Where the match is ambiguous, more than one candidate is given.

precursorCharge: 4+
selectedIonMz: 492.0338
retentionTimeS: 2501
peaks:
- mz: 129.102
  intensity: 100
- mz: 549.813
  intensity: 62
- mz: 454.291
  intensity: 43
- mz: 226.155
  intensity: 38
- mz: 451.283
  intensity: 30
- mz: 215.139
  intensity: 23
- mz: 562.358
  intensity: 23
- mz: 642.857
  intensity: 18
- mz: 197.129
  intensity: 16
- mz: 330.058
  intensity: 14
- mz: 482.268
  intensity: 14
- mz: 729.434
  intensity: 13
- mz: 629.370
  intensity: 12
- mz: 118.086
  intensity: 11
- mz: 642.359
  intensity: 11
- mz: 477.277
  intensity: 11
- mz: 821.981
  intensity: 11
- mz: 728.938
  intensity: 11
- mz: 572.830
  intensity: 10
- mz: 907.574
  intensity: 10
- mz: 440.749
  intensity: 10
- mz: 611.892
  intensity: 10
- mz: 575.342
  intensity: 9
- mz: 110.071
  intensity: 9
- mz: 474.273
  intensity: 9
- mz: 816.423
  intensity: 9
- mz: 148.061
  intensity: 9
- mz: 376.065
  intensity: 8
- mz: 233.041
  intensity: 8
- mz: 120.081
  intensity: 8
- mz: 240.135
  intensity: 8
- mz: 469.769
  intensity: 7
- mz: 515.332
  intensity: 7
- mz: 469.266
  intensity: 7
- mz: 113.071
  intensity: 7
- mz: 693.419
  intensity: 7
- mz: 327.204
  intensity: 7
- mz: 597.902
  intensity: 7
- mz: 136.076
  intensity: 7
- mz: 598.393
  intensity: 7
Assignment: EIPKFSLQDPPNKKPKV
Confidence in the match: 0.55
Not ruled out: anything else - 0.45
Assigned peaks:
m/z 118.086: y1
m/z 120.081: immonium F
m/z 215.139: a2
m/z 454.291: y8++
m/z 907.574: y8

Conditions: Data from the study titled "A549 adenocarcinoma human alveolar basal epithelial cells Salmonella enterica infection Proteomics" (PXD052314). The study's record names Escherichia coli and Homo sapiens. Sample details: strain: A549; material: cells. Was there a digestion step? No, the peptides were measured without protease treatment. Spectra from Orbitrap Exploris 480, fragmentation method HCD.